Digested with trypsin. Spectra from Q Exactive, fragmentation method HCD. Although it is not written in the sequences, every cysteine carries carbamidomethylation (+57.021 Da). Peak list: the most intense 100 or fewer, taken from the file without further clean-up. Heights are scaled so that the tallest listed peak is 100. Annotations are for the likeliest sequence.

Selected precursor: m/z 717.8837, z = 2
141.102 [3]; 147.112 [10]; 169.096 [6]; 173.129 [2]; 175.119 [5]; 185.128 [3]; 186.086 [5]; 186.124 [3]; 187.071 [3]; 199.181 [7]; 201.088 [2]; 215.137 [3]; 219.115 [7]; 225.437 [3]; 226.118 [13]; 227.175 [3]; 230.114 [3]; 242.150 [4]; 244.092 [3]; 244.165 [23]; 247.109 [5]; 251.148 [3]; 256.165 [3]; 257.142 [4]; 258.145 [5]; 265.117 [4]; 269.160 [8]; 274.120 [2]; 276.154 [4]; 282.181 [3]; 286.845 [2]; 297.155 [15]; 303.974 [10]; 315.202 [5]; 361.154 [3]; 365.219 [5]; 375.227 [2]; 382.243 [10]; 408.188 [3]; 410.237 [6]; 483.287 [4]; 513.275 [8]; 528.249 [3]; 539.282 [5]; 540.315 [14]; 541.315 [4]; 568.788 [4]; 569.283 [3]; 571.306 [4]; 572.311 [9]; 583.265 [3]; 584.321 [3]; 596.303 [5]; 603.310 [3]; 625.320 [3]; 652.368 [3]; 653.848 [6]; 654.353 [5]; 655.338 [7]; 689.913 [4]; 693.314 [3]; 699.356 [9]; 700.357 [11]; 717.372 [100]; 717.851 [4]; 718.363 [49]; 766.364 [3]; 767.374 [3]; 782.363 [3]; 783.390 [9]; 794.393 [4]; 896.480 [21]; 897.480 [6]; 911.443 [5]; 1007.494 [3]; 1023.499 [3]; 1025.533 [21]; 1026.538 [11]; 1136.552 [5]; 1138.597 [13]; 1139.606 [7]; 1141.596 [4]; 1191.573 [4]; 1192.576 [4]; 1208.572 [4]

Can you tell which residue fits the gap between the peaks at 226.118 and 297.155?
The match is alanine (A): gap 71.037, residue mass 71.037.

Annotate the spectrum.
m/z 147.112: y1
m/z 244.165: y2
m/z 315.202: y3
m/z 483.287: y5
m/z 540.315: y6
m/z 655.338: y7
m/z 783.390: y8
m/z 896.480: y9
m/z 1025.533: y10
m/z 513.275: y10^2
m/z 1138.597: y11
m/z 653.848: y13^2
m/z 226.118: b3
m/z 297.155: b4
m/z 410.237: b5
m/z 539.282: b6
m/z 652.368: b7
m/z 766.364: y8-NH3
m/z 269.160: a4
m/z 382.243: a5
m/z 141.102: PA-CO internal
m/z 169.096: PA internal
m/z 185.128: AL internal
m/z 242.150: LQ internal
m/z 244.092: QD internal
m/z 282.181: PAL internal
m/z 541.315: y6 13C
m/z 654.353: y13^2 13C
m/z 767.374: y8-NH3 13C
m/z 897.480: y9 13C
m/z 1026.538: y10 13C
m/z 1139.606: y11 13C

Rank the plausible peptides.
- AGPALELQDGPAAPK, 0.99

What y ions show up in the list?
y1, y2, y3, y5, y6, y7, y8, y9, y10, y11 and y13.

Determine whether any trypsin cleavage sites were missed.
No missed cleavages.

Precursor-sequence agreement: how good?
Computed m/z 717.8830, giving +1.0 ppm error.

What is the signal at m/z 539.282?
You are looking at b6 at m/z 539.282, which corresponds to the first 6 residues (AGPALE), charge 1+.